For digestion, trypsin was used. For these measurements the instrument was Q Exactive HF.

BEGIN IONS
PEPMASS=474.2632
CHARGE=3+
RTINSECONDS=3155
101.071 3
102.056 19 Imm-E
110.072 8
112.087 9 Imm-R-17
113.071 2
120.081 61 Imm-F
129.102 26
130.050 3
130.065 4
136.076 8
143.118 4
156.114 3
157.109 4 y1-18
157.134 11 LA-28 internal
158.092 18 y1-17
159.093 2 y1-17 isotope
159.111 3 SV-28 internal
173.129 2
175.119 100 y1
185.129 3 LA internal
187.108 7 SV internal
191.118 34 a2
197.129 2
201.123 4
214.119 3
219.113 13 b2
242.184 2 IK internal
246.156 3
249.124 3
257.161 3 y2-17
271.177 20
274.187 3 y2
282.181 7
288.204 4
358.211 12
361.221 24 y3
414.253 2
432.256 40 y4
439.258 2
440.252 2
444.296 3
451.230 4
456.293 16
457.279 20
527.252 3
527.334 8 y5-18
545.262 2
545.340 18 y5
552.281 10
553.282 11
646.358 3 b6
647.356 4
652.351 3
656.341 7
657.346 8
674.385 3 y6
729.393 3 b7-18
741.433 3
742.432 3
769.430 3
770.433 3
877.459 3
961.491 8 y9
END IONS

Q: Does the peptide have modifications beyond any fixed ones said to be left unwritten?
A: No modification to report.

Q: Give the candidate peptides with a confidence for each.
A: AFIKDATELASVR (0.99)

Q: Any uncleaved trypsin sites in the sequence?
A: Count: 1. Location: after K4.

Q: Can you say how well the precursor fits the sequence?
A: The m/z should be 474.2647 in theory, so the error is -3.1 ppm.

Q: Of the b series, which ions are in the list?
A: b2 and b6.

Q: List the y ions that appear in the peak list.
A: y1, y2, y3, y4, y5, y6 and y9.